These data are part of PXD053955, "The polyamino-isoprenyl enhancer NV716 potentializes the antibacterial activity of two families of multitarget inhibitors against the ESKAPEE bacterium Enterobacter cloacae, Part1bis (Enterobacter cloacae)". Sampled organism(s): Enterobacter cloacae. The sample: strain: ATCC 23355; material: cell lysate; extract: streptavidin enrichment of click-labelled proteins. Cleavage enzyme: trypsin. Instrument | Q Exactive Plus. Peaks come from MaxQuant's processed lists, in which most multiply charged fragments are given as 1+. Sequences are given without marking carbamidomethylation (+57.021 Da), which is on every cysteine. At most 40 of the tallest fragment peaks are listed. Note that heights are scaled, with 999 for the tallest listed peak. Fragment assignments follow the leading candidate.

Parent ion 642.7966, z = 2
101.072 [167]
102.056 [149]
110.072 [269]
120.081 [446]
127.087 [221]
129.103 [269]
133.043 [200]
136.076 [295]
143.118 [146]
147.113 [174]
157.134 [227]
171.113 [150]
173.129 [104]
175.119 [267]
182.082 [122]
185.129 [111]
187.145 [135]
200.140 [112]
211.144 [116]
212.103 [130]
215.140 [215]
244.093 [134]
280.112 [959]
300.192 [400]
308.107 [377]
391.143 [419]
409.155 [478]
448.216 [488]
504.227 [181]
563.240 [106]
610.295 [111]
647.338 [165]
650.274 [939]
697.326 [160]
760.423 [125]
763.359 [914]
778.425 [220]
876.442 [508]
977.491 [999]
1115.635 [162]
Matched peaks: [(102.056, "imm. E"), (120.081, "imm. F"), (133.043, "a1"), (175.119, "y1"), (187.145, "int. TL-CO"), (215.140, "int. TL"), (280.112, "a2"), (308.107, "b2"), (391.143, "b3-H2O"), (409.155, "b3"), (448.216, "y4"), (504.227, "b4-H2O"), (563.240, "y5"), (650.274, "y6"), (763.359, "y7"), (876.442, "y8"), (977.491, "y9")]
Call: CFTLISDSGER [almost certain]
PTMs: only the fixed ones; Molecular formula: C53H85N15O20S; Calculated monoisotopic mass: 1283.5816 Da; Error: -2.3 ppm; Explained intensity: 66%